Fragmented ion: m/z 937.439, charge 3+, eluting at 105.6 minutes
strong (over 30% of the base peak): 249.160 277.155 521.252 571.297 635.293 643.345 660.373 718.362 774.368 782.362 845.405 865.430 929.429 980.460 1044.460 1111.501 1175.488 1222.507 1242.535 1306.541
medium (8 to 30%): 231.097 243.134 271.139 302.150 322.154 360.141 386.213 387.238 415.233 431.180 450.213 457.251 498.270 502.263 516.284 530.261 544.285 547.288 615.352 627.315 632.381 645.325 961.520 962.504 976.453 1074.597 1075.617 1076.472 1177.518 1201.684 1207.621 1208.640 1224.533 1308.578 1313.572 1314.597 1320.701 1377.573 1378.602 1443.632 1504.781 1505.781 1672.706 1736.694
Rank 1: LYVGNIPFGITEEAMMDFFNAQM(ox)R
P(correct): 0.99
Explained intensity: 73% | Protein: Splicing factor U2AF 65 kDa subunit (U2AF2, P26368) | Protein positions: 151-174 | Organism: Homo sapiens | Precursor neutral mass: 2809.295 Da
Fragment ions:
mz,ion
231.10,internal TE
249.16,a2
271.14,internal VGN
277.16,b2
302.15,internal PFG
322.15,y2
360.14,internal TEE
386.21,y3-CH4SO
415.23,b4-H2O
431.18,internal TEEA
450.21,y3
457.25,y4-CH4SO
516.28,internal PFGIT
521.25,y4
530.26,b5-NH3
547.29,b5
571.30,y5-CH4SO
632.38,a6
635.29,y5
643.35,b6-NH3
645.33,internal PFGITE
660.37,b6
718.36,y6-CH4SO
782.36,y6
865.43,y7-CH4SO
929.43,y7
961.52,b9
980.46,y8-CH4SO
1044.46,y8
1074.60,b10
1111.50,y9-CH4SO
1175.49,y9
1242.54,y10-CH4SO
1306.54,y10
1313.57,y11-CH4SO
1377.57,y11
1504.78,b14
1505.78,b14 13C
1672.71,y14-CH4SO
1736.69,y14

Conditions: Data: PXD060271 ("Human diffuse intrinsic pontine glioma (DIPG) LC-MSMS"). Source organism: Homo sapiens. Cleaved with trypsin. Fragmentation by HCD; spectra measured on Q Exactive HF.